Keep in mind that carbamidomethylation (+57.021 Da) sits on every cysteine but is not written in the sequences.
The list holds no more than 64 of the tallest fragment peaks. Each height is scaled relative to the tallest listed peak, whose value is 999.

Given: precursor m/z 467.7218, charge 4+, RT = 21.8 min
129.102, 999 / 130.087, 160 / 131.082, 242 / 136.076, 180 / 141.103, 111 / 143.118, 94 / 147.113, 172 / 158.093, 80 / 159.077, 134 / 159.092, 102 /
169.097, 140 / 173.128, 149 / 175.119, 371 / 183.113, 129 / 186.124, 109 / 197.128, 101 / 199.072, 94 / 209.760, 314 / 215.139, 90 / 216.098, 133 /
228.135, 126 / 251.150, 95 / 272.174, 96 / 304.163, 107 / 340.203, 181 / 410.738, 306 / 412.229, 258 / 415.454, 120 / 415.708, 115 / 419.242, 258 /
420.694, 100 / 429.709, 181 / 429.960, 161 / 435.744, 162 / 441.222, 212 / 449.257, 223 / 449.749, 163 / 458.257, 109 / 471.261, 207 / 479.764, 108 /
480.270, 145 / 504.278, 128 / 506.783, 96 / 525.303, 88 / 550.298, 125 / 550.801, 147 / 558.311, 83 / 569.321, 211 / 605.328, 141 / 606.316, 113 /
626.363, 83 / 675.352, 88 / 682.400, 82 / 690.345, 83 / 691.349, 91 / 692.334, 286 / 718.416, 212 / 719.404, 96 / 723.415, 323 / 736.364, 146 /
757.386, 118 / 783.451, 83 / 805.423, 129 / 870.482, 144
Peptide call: ASCSFSESAASTIKHER
Est. probability: 0.99
Mods: only the fixed ones
Chemical formula: C76H122N24O29S
Mass error: +2.7 ppm
Matched intensity: 24%
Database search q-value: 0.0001
Protein match: Chorismate synthase (AROC, O02607)
Location: 329-345
Species: Toxoplasma gondii
Precursor neutral mass: 1866.858 Da
Peaks accounted for: 131.082 a2+ | 158.093 y1-NH3+ | 159.077 b2+ | 175.119 y1+ | 228.135 y5+++ | 304.163 y2+ | 435.744 y7++ | 441.222 y3+ | 471.261 y8++ | 506.783 y9++ | 550.298 y10++ | 550.801 y10++ 13C | 569.321 y4+ | 682.400 y5+ | 783.451 y6+ | 870.482 y7+

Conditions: Sample origin: Toxoplasma gondii GT1. Conditions of this sample: material: tachyzoites. Digested with trypsin. Source instrument: Q Exactive.